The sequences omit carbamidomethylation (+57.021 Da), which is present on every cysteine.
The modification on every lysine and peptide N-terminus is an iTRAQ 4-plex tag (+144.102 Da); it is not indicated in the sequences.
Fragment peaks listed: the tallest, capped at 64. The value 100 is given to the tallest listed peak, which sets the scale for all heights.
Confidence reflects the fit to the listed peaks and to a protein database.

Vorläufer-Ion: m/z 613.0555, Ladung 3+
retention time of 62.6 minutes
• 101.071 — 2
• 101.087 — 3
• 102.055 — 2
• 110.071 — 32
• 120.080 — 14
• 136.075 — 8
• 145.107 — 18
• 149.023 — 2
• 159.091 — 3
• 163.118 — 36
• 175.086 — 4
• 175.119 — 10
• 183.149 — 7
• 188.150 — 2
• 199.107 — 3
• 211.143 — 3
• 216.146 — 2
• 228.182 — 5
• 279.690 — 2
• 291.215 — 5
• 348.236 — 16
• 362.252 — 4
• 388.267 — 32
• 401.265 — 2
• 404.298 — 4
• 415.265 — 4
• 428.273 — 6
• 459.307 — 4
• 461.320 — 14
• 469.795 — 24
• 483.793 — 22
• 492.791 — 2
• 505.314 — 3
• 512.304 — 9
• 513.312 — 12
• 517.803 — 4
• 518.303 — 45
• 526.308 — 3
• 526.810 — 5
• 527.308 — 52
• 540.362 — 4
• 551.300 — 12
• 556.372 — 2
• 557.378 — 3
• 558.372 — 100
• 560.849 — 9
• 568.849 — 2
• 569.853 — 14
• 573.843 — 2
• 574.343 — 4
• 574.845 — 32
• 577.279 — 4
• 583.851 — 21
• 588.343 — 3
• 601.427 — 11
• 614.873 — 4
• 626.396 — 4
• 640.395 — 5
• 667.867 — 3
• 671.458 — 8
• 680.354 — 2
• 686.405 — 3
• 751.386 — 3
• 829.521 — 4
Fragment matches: immonium H (110.07), whole tag (145.11), int(IP-CO) (183.15), a1+ (188.15), int(IP) (211.14), b1+ (216.15), y4++ (279.69), y1+ (291.22), y2+ (348.24), b5++ (415.27), y3+ (461.32), b6++ (483.79), b7-H2O++ (518.30), b7++ (527.31), y4-H2O+ (540.36), y4+ (558.37), b8-H2O++ (574.85), b8++ (583.85), b3+ (601.43), b9++ (640.40), y5+ (671.46), b5+ (829.52)
Interpretation: ALKPMHSLIPLGK
Match confidence: 99%
Modified residues: only the fixed ones
Molecular formula: C77[13C]9H149N20[15N]3O18S
Error: +3.4 ppm
Bonds covered: 10 of 12
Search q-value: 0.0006
Organism: Homo sapiens
Measured neutral mass: 1836.145 Da
Order taken from the database: L2-K3, P4-M5

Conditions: The material is from Homo sapiens. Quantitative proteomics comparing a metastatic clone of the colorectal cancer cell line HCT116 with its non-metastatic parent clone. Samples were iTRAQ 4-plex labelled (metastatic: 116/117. The sample: strain: HCT116; material: cells; health: colorectal cancer; itraq mix: metastatic clone (116, 117) vs non-metastatic parent clone (114, 115). Protease for the digest: trypsin. MS instrument: LTQ Orbitrap Velos.